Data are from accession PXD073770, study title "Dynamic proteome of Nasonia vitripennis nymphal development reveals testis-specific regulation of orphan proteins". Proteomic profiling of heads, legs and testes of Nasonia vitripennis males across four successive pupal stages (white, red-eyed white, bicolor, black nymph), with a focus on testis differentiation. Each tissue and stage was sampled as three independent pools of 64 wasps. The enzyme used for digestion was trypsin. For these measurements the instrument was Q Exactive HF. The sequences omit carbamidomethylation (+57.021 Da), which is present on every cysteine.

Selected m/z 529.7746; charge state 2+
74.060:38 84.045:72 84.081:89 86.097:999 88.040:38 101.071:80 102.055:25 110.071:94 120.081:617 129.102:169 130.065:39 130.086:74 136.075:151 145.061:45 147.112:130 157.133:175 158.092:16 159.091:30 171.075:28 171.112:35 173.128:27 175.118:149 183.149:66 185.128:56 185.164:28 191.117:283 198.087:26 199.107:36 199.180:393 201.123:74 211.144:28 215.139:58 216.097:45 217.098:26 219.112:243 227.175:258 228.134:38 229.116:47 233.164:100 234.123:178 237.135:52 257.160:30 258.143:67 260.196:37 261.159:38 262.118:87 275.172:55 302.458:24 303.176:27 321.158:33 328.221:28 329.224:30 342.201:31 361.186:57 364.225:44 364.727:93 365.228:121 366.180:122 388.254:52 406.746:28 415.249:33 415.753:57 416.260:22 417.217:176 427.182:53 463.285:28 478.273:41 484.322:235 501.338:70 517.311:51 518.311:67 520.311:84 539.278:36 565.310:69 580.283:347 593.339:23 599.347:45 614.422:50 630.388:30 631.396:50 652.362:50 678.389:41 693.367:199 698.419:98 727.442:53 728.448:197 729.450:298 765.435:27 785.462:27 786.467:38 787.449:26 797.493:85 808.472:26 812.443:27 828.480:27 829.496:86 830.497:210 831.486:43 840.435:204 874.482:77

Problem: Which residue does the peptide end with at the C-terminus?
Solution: It is arginine (R).

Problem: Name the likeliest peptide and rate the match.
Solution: AFFLYGGQR, 0.99

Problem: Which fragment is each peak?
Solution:
175.118: y1
303.176: y2
417.217: y4
580.283: y5
693.367: y6
840.435: y7
219.112: b2
366.180: b3
158.092: y1-NH3
191.117: a2
84.045: imm(Q-NH3)
86.097: imm(L/I)
101.071: imm(Q)
120.081: imm(F)
136.075: imm(Y)
Further peaks fit a co-eluting peptide: SGATQHTLLLSGVFR (3+), giving b2 145.061, b3 216.097, y4 478.273, y5 565.310, y6 678.389